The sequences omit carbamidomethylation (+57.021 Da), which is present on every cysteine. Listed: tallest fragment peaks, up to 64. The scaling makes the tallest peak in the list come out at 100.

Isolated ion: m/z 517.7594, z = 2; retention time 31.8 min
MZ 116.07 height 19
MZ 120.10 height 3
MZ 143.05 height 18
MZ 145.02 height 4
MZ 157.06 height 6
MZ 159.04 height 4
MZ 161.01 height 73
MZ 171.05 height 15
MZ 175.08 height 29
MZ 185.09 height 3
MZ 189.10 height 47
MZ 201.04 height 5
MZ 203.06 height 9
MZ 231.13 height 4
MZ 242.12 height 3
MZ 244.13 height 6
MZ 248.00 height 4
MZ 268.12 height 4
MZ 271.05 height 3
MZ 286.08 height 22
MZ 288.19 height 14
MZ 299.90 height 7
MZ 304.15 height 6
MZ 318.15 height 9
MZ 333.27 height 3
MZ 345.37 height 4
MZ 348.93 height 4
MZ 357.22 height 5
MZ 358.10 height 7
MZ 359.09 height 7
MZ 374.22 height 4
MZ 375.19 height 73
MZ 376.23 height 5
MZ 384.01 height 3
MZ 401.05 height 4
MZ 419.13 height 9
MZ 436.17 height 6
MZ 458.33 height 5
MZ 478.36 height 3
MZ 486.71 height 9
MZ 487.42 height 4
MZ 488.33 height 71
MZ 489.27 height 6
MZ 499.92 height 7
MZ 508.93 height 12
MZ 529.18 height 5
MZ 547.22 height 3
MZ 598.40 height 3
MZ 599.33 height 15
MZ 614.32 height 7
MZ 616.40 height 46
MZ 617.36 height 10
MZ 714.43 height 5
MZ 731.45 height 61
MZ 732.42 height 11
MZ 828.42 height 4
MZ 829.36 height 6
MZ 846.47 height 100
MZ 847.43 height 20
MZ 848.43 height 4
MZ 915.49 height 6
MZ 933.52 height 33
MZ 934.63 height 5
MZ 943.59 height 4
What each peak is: 175.08 -> y1; 288.19 -> y2; 375.19 -> y3; 488.33 -> y4; 616.40 -> y5; 731.45 -> y6; 846.47 -> y7; 933.52 -> y8; 189.10 -> b2; 304.15 -> b3; 419.13 -> b4; 547.22 -> b5; 157.06 -> y1-H2O; 598.40 -> y5-H2O; 599.33 -> y5-NH3; 714.43 -> y6-NH3; 828.42 -> y7-H2O; 829.36 -> y7-NH3; 915.49 -> y8-H2O; 171.05 -> b2-H2O; 286.08 -> b3-H2O; 401.05 -> b4-H2O; 529.18 -> b5-H2O; 161.01 -> a2; 508.93 -> parent-H2O(2+); 376.23 -> y3 13C; 489.27 -> y4 13C; 617.36 -> y5 13C; 732.42 -> y6 13C; 847.43 -> y7 13C; 934.63 -> y8 13C
Possible identities:
1) TSDDQLSLR (confidence 99%)
Modified residues: none
Formula: C41H71N13O18
Calculated monoisotopic mass: 1033.5040 Da
Precursor error: +0.2 ppm
Bond coverage: 8 of 8
Residues whose order the peaks leave open: none

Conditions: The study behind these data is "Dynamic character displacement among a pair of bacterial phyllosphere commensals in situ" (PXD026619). Species listed for the study: Rhizobium sp. Leaf68 and Sphingomonas sp. Leaf257. The digest was prepared with trypsin. The mass spectrometer used was Orbitrap Fusion, with HCD as the fragmentation method. Low-resolution MS/MS; allow 0.5 m/z on fragment masses.